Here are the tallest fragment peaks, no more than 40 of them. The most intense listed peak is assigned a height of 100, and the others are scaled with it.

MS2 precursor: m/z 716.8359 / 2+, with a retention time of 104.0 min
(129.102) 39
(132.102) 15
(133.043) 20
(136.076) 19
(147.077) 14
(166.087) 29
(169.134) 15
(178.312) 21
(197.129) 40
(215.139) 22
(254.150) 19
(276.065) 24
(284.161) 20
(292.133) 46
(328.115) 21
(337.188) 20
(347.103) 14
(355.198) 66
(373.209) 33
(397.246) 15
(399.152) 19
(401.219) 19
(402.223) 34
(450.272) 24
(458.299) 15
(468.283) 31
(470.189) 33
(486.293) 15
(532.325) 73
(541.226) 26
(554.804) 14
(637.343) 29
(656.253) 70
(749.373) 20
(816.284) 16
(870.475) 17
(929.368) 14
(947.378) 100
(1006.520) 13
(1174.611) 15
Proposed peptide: ASLTLPDDAAADC[Carbamidomethyl]L (0.90)
Modified residues: carbamidomethylation on C13
Formula: C59H97N15O24S
Theoretical neutral mass: 1431.6552 Da
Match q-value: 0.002
From protein: Putative hydrolase DDAH2 (DDAH2, O95865)
Species: Homo sapiens
Neutral mass: 1431.657 Da
Annotated peaks:
(129.102) 39 "?"
(132.102) 15 "y1"
(133.043) 20 "immonium C(cam)"
(136.076) 19 "?"
(147.077) 14 "?"
(166.087) 29 "?"
(169.134) 15 "?"
(178.312) 21 "?"
(197.129) 40 "?"
(215.139) 22 "?"
(254.150) 19 "b3-H2O"
(276.065) 24 "?"
(284.161) 20 "?"
(292.133) 46 "y2"
(328.115) 21 "internal PDD"
(337.188) 20 "?"
(347.103) 14 "internal ADC[Carbamidomethyl]"
(355.198) 66 "b4-H2O"
(373.209) 33 "b4"
(397.246) 15 "?"
(399.152) 19 "internal PDDA"
(401.219) 19 "?"
(402.223) 34 "?"
(450.272) 24 "?"
(458.299) 15 "a5"
(468.283) 31 "b5-H2O"
(470.189) 33 "internal PDDAA"
(486.293) 15 "b5"
(532.325) 73 "?"
(541.226) 26 "internal PDDAAA"
(554.804) 14 "?"
(637.343) 29 "?"
(656.253) 70 "?"
(749.373) 20 "?"
(816.284) 16 "?"
(870.475) 17 "?"
(929.368) 14 "y9-H2O"
(947.378) 100 "y9"
(1006.520) 13 "?"
(1174.611) 15 "?"

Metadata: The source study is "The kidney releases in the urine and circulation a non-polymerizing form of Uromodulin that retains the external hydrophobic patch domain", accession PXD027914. This sample is of Homo sapiens origin. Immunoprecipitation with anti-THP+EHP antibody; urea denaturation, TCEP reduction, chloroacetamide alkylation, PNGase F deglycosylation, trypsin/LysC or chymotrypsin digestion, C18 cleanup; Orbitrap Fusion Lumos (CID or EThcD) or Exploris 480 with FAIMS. Sample details: method: Orbitrap Fusion Lumos, chymotrypsin digest, EThcD. Protease: chymotrypsin. The fragments were produced by HCD.